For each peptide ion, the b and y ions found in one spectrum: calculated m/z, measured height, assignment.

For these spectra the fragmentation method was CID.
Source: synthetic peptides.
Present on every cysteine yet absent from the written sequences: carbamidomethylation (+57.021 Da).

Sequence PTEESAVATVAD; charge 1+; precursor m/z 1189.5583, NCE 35
457.193 33 b4
544.225 5 b5
615.262 14 b6
714.330 57 b7
785.368 100 b8
886.415 43 b9
985.484 57 b10
1056.521 57 b11

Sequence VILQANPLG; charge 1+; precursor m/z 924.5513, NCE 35
286.176 2 y3
326.244 2 b3
400.219 7 y4
454.302 6 b4
471.256 3 y5
525.340 11 b5
599.315 11 y6
639.382 100 b6
712.399 34 y7
736.435 13 b7
849.519 67 b8

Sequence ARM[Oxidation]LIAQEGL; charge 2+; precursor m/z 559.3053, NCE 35
189.123 6 y2
228.146 1 b2
301.178 1 b5^2
318.166 16 y3
375.181 2 b3
400.726 5 b7^2
446.225 16 y4
465.247 37 b8^2
488.265 11 b4
493.758 48 b9^2
517.262 63 y5
601.349 100 b5
630.346 8 y6
672.386 32 b6
743.430 1 y7
800.445 40 b7
890.465 3 y8
929.487 17 b8
986.509 4 b9

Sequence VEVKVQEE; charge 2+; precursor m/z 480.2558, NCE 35
148.060 5 y1
228.644 2 b4^2
229.118 55 b2
277.103 7 y2
316.666 3 y5^2
328.187 9 b3
342.208 4 b6^2
366.200 1 y6^2
405.162 27 y3
406.729 13 b7^2
430.722 2 y7^2
456.282 2 b4
504.230 3 y4
555.350 6 b5
632.325 21 y5
683.409 23 b6
731.393 100 y6
812.451 18 b7
860.436 7 y7

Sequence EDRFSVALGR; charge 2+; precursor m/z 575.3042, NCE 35
175.119 2 y1
232.140 2 y2
345.224 3 y3
401.178 4 b3
416.262 10 y4
453.269 100 y8^2
510.783 79 y9^2
515.330 5 y5
548.246 1 b4
602.362 12 y6
734.347 2 b6
749.430 18 y7
805.384 7 b7
918.468 6 b8
975.489 7 b9

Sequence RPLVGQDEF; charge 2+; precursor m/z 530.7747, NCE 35
166.086 53 y1
254.161 9 b2
295.129 7 y2
367.245 9 b3
383.714 11 b7^2
410.156 13 y3
448.235 98 b8^2
466.314 100 b4
523.335 4 b5
595.236 15 y5
651.394 18 b6
694.304 5 y6
766.421 16 b7
807.388 5 y7
895.463 51 b8

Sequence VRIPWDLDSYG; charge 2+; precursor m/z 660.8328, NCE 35
239.103 21 y2
256.177 10 b2
326.135 5 y3
326.700 2 b5^2
369.261 17 b3
441.162 7 y4
466.314 1 b4
498.269 5 b8^2
541.785 20 b9^2
554.246 7 y5
611.299 4 y10^2
623.317 100 b10^2
652.393 29 b5
669.273 1 y6
767.420 14 b6
855.352 4 y7
880.504 30 b7
952.405 33 y8
995.531 26 b8
1065.489 20 y9
1082.563 48 b9

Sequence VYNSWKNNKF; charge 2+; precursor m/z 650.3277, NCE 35
263.139 35 b2
294.181 16 y2
377.182 22 b3
408.224 8 y3
418.724 11 y6^2
462.240 8 y7^2
464.214 16 b4
503.741 8 b8^2
519.262 100 y8^2
522.267 35 y4
567.788 43 b9^2
600.793 62 y9^2
650.362 3 y5
778.388 5 b6
836.441 30 y6
892.431 16 b7
923.473 43 y7
1006.474 24 b8
1037.516 43 y8
1134.569 8 b9

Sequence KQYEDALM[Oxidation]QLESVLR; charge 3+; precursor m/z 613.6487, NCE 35
175.119 3 y1
288.203 10 y2
358.719 2 y6^2
368.169 2 b6^2
387.271 30 y3
420.224 1 b3
422.748 8 y7^2
424.711 5 b7^2
474.303 39 y4
496.266 23 y8^2
498.229 26 b8^2
549.267 8 b4
552.808 13 y9^2
562.258 36 b9^2
588.326 7 y10^2
603.346 100 y5
618.800 6 b10^2
645.840 17 y11^2
664.294 5 b5
683.321 41 b11^2
710.361 1 y12^2
716.430 22 y6
726.837 18 b12^2
735.331 14 b6
776.372 16 b13^2
791.893 5 y13^2
832.914 20 b14^2
844.489 24 y7
848.415 29 b7
855.922 3 y14^2
991.524 6 y8
995.450 8 b8
1123.509 5 b9

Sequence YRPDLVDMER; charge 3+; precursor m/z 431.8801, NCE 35
175.119 2 y1
266.629 1 b4^2
275.618 13 y4^2
304.162 8 y2
320.172 3 b2
323.171 9 b5^2
325.152 14 y5^2
372.706 100 b6^2
487.734 2 y8^2
495.739 5 b8^2
532.251 5 b4
550.229 94 y4
560.261 2 b9^2
645.336 44 b5
649.297 5 y5
744.404 8 b6
859.431 1 b7

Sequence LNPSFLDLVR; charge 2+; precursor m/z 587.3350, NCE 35
228.134 14 b2
473.771 100 y8^2
502.298 3 y4
530.793 3 y9^2
559.287 1 b5
615.382 5 y5
672.372 1 b6
762.451 4 y6
849.483 1 y7
946.536 63 y8
999.551 1 b9

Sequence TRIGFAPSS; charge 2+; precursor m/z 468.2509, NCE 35
193.082 1 y2
258.156 9 b2
290.135 63 y3
361.172 22 y4
371.240 2 b3
372.214 19 b7^2
415.730 29 b8^2
428.262 3 b4
508.240 1 y5
575.330 28 b5
646.367 100 b6
678.346 13 y7
830.452 5 b8

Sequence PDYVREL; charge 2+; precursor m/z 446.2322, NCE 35
132.102 2 y1
213.087 40 b2
261.145 22 y2
316.164 2 b5^2
340.192 2 y5^2
376.150 25 b3
380.685 18 b6^2
417.246 23 y3
475.219 3 b4
516.314 31 y4
631.320 4 b5
679.377 100 y5
760.362 3 b6
794.404 46 y6

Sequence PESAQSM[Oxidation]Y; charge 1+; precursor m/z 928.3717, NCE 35
314.135 15 b3
329.117 10 y2
385.172 11 b4
416.149 30 y3
513.230 100 b5
544.207 28 y4
600.262 44 b6
615.244 22 y5
702.276 54 y6
747.298 49 b7
831.319 4 y7